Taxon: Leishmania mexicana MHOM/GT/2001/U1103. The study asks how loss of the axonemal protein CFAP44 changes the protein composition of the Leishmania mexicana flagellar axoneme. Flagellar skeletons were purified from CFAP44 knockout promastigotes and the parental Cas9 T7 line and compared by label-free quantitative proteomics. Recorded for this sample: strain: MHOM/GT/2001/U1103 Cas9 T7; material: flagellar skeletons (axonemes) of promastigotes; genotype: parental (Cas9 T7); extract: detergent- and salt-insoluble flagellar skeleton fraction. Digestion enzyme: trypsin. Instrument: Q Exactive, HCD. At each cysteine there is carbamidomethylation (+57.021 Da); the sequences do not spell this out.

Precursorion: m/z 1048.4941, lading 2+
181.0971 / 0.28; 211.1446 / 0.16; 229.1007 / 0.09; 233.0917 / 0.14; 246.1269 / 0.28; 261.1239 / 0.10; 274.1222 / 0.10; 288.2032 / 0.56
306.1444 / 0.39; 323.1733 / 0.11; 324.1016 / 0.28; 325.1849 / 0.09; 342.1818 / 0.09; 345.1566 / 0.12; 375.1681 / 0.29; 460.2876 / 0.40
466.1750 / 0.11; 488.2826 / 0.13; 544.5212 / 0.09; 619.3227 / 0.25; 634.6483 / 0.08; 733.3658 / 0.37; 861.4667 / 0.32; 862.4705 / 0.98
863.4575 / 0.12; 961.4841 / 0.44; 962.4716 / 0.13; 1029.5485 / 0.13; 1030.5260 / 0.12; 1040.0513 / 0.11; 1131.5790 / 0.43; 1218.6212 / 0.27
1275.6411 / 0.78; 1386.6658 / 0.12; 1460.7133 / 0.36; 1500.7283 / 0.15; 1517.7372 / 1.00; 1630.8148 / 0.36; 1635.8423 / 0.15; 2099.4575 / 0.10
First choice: AAYCLGGQGSGIVENMAELR (prob. 90%)
Mods: only the fixed ones
Chemical formula: C87H142N26O30S2
Calculated monoisotopic mass: 2094.9827 Da
Backbone bonds with an ion: 12 of 19
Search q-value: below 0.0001
Organism: Leishmania mexicana
Measured neutral mass: 2094.974 Da
Residues whose order the peaks leave open: A1-Y3, G7-Q8, G11-I12, V13-E14, A17-E18, L19-R20
Annotation:
181.0971 / 0.28 (unknown); 211.1446 / 0.16 (unknown); 229.1007 / 0.09 (unknown); 233.0917 / 0.14 (unknown); 246.1269 / 0.28 (internal CL-CO); 261.1239 / 0.10 (unknown); 274.1222 / 0.10 (internal CL); 288.2032 / 0.56 (y2)
306.1444 / 0.39 (b3); 323.1733 / 0.11 (unknown); 324.1016 / 0.28 (internal YC); 325.1849 / 0.09 (unknown); 342.1818 / 0.09 (unknown); 345.1566 / 0.12 (unknown); 375.1681 / 0.29 (unknown); 460.2876 / 0.40 (unknown)
466.1750 / 0.11 (b4); 488.2826 / 0.13 (y4); 544.5212 / 0.09 (unknown); 619.3227 / 0.25 (y5); 634.6483 / 0.08 (unknown); 733.3658 / 0.37 (y6); 861.4667 / 0.32 (unknown); 862.4705 / 0.98 (unknown)
863.4575 / 0.12 (unknown); 961.4841 / 0.44 (y8); 962.4716 / 0.13 (unknown); 1029.5485 / 0.13 (unknown); 1030.5260 / 0.12 (unknown); 1040.0513 / 0.11 (unknown); 1131.5790 / 0.43 (y10); 1218.6212 / 0.27 (y11)
1275.6411 / 0.78 (y12); 1386.6658 / 0.12 (y13-NH3); 1460.7133 / 0.36 (y14); 1500.7283 / 0.15 (unknown); 1517.7372 / 1.00 (y15); 1630.8148 / 0.36 (y16); 1635.8423 / 0.15 (unknown); 2099.4575 / 0.10 (unknown)